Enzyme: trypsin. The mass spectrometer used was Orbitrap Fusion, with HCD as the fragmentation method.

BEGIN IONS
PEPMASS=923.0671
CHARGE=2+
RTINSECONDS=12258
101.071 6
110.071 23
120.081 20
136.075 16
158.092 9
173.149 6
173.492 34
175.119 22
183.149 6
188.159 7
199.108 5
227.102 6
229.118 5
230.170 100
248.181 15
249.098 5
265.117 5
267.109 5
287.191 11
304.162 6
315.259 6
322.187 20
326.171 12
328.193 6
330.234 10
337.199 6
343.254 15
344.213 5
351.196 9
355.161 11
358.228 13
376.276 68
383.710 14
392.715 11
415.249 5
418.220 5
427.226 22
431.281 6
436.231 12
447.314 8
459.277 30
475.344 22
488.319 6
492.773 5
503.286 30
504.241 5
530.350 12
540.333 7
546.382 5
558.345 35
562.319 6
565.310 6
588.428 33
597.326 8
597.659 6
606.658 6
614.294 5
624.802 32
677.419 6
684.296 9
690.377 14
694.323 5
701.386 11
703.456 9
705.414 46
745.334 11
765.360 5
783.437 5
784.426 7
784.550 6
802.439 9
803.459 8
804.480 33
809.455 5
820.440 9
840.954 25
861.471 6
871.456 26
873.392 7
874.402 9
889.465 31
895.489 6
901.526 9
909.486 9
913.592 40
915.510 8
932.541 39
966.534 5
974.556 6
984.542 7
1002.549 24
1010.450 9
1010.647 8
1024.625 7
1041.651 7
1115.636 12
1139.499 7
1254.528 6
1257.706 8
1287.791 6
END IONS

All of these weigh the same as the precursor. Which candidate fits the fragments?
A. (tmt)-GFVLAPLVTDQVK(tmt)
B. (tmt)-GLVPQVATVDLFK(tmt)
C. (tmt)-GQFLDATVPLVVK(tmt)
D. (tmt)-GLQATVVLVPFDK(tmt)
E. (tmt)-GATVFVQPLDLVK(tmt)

Candidate E, (tmt)-GATVFVQPLDLVK(tmt).

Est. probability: 99%
Identified fragments: 376.276 y1; 475.344 y2; 588.428 y3; 703.456 y4; 913.592 y6; 1041.651 y7; 1287.791 y9; 287.191 b1; 358.228 b2; 459.277 b3; 558.345 b4; 705.414 b5; 804.480 b6; 932.541 b7; 1257.706 b10; 1024.625 y7-NH3; 540.333 b4-H2O; 915.510 b7-NH3; 330.234 a2; 431.281 a3; 530.350 a4; 677.419 a5; 326.171 PLD internal; 101.071 imm Q; 120.081 imm F; 230.170 tag ion